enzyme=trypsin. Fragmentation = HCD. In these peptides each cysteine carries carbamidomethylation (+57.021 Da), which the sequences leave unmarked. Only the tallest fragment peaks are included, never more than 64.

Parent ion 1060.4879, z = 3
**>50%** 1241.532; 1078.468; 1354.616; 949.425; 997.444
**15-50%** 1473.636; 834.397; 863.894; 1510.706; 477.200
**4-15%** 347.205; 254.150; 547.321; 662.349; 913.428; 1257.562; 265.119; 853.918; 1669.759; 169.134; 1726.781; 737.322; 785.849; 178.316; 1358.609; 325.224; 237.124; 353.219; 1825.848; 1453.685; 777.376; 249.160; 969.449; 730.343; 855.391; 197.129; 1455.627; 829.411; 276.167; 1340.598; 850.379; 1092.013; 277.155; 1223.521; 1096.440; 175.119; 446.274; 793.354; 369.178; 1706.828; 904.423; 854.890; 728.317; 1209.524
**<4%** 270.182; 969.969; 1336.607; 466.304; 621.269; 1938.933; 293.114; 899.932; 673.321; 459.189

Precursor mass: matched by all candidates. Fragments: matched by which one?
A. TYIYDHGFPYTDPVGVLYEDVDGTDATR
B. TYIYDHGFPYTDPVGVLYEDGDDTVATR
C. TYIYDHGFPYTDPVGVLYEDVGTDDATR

TYIYDHGFPYTDPVGVLYEDGDDTVATR, candidate B. b and y ions matched in the spectrum: 30 for A, 34 for B and 30 for C.

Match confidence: 99%
Matched peaks:
y(11)	1241.532
y(10)	1078.468
y(12)	1354.616
y(9)	949.425
b(8)	997.444
b(12)	1473.636
y(8)	834.397
b(15)²⁺	863.894
y(14)	1510.706
PYTD internal	477.200
y(3)	347.205
PVG internal	254.150
y(5)	547.321
y(6)	662.349
b(16)²⁺	913.428
b(10)	1257.562
b(2)	265.119
y(16)²⁺	853.918
b(14)	1669.759
PV-CO internal	169.134
b(15)	1726.781
b(12)²⁺	737.322
b(13)²⁺	785.849
b(11)	1358.609
a(2)	237.124
PVGV internal	353.219
b(16)	1825.848
y(13)	1453.685
y(7)	777.376
YI-CO internal	249.160
a(8)	969.449
b(15)-H2O²⁺ isotope	855.391
PV internal	197.129
b(12)-H2O	1455.627
y(2)	276.167
b(11)-H2O	1340.598
b(7)	850.379
y(20)²⁺	1092.013
YI internal	277.155
y(11)-H2O	1223.521
y(1)	175.119
y(4)	446.274
b(6)	793.354
DPVG internal	369.178
y(16)	1706.828
b(16)-H2O²⁺	904.423
b(15)-H2O²⁺	854.890
b(12)-H2O²⁺	728.317
GVL internal	270.182
b(17)²⁺	969.969
y(12)-H2O	1336.607
PVGVL internal	466.304
y(11)²⁺	621.269
b(17)	1938.933
YE internal	293.114
PYTDPV internal	673.321